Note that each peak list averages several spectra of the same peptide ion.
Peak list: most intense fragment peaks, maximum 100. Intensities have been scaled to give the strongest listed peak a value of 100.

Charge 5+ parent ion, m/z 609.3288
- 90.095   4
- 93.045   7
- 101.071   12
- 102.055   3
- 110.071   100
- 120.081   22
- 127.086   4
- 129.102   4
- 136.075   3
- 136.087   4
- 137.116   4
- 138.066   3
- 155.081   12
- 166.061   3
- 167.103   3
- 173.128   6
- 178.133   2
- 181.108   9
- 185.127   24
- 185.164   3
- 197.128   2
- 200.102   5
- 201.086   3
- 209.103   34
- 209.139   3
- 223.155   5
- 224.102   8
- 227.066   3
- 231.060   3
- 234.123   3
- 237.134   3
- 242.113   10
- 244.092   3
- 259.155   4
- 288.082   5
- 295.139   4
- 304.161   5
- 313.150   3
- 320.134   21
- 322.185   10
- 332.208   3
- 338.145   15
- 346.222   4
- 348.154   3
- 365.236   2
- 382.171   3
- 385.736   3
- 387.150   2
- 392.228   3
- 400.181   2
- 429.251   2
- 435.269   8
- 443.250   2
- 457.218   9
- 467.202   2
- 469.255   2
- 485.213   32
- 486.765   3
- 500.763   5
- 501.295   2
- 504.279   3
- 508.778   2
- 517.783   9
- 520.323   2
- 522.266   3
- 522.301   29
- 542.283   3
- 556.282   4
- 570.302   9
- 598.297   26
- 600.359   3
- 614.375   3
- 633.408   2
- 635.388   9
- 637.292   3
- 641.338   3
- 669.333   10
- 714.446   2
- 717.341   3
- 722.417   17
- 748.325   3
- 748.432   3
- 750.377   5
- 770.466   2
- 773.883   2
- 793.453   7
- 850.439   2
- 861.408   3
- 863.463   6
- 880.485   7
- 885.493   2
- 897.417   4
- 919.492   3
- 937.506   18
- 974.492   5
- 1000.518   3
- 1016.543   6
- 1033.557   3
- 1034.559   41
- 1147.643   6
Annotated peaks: Q immonium (101.071) | E immonium (102.055) | H immonium (110.071) | F immonium (120.081) | PG-CO internal (127.086) | PG internal (155.081) | a2+ (181.108) | y1+ (185.127) | AQ internal (200.102) | AE internal (201.086) | b2+ (209.103) | HV-CO internal (209.139) | PGS-H2O internal (224.102) | DD internal (231.060) | HV internal (237.134) | PGS internal (242.113) | QD internal (244.092) | DDG internal (288.082) | PGSA internal (313.150) | b3-H2O+ (320.134) | y2+ (322.185) | b3+ (338.145) | AEF internal (348.154) | DDGV internal (387.150) | PGSAS internal (400.181) | y3+ (435.269) | a4+ (457.218) | b4-H2O+ (467.202) | y9++ (469.255) | b4+ (485.213) | HLLH internal (501.295) | y10-H2O++ (508.778) | y10++ (517.783) | y4+ (522.301) | a5+ (570.302) | b5+ (598.297) | y5+ (635.388) | a6+ (641.338) | b6+ (669.333) | b13++ (717.341) | y6+ (722.417) | b14++ (773.883) | y7+ (793.453) | y8-NH3+ (863.463) | y8+ (880.485) | y9-H2O+ (919.492) | y9+ (937.506) | y10-H2O+ (1016.543) | y10+ (1034.559) | y11+ (1147.643)
Candidate peptides:
1. HAEFLAQDDGVIHLLHVLPGSASLSLHR(+10) - 0.99
PTMs: a heavy SILAC label on R28 | Formula: C130[13C]6H214N36[15N]4O39 | Calculated mass: 3041.6075 Da | Share of listed intensity explained: 78% | Bond coverage: 18 of 27 | Source protein: Universal stress protein UP12 (uspG, P39177) | Position in protein: 23-50

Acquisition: Sampled organism(s): Escherichia coli. Peptides were fragmented with HCD.